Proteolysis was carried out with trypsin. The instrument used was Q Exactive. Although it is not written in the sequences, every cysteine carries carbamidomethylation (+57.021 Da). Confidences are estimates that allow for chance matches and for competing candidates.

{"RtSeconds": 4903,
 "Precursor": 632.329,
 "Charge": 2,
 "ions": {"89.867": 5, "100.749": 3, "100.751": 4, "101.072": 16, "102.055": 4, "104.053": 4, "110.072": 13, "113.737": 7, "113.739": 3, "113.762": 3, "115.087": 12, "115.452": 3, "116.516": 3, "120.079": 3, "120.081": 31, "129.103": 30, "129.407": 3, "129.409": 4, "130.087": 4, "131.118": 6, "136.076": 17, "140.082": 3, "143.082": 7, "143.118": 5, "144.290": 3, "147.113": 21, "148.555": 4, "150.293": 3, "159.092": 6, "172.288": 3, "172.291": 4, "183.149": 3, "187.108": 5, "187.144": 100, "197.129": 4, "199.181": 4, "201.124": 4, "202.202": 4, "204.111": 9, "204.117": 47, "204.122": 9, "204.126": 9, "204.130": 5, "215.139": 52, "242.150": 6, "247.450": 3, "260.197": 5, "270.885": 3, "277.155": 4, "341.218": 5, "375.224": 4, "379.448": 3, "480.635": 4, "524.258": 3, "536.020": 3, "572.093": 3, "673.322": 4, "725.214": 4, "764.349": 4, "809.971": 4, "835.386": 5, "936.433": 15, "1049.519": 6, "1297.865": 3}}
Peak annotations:
147.113  y1+ +K
375.224  y3+ +LD
764.349  y6+ +MEE
835.386  y7+ +A
936.433  y8+ +T
1049.519  y9+ +I
215.139  b2+ +TL
129.103  y1-H2O+
130.087  y1-NH3+
197.129  b2-H2O+
187.144  a2+
102.055  imm(E)
104.053  imm(M)
Proposed sequence: TLITAMEELDK, 98%
Molecular formula: C54H94N12O20S
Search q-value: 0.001
Order taken from the database: T1-L2, M6-E8, L9-D10